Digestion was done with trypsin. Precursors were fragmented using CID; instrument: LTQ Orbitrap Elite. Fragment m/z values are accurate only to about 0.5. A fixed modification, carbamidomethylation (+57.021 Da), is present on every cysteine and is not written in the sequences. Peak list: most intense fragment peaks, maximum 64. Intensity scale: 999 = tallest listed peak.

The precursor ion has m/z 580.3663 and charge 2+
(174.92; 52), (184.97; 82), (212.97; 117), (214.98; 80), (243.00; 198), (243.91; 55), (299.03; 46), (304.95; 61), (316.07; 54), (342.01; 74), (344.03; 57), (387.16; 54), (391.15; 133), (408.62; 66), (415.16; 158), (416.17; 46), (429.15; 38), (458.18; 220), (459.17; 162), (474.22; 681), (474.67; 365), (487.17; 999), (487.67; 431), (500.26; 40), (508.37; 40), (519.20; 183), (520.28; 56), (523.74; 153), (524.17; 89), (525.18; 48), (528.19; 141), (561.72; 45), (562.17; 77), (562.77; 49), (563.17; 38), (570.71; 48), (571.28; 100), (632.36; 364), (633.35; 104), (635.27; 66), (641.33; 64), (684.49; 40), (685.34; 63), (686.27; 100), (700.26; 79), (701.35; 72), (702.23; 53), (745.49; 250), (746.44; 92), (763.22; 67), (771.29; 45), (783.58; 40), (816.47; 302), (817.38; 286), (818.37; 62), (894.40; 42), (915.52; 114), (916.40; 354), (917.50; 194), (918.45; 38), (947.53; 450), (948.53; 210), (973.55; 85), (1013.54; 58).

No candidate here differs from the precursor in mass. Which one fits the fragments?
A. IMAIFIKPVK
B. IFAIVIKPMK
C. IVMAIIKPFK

The peptide is IVMAIIKPFK (C). Matching b and y ions: 7 for A, 3 for B and 15 for C.

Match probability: 0.99
Annotated peaks:
ion	m/z
a_2	184.97
b_2	212.97
a_3	316.07
b_3	344.03
a_4	387.16
y_3	391.15
b_4	415.16
b_4+i	416.17
y_8^2	474.22
a_5	500.26
y_4	519.20
y_4+i	520.28
y_9^2	523.74
b_5	528.19
precursor-H2O^2	571.28
y_5	632.36
y_5+i	633.35
b_6	641.33
y_6	745.49
y_6+i	746.44
y_7	816.47
y_8	947.53
y_8+i	948.53
b_9	1013.54